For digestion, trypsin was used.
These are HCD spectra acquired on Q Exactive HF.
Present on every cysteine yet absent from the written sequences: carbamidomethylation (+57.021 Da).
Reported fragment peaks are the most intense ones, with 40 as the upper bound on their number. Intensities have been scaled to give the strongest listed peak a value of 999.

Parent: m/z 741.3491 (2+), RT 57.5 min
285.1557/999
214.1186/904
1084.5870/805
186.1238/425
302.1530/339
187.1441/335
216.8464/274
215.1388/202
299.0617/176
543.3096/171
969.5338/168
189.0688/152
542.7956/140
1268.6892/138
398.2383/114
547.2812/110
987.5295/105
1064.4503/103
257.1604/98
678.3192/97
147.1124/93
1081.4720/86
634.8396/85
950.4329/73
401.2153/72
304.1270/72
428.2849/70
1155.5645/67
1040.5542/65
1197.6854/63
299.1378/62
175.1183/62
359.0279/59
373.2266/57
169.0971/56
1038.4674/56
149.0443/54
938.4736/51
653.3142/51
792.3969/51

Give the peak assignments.
175.1183 (y1) | 547.2812 (y5) | 678.3192 (y6) | 950.4329 (y8) | 1081.4720 (y9) | 189.0688 (b2) | 302.1530 (b3) | 1064.4503 (y9-NH3)

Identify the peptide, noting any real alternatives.
MGLVMDR[Deamidated]MGSVER 90%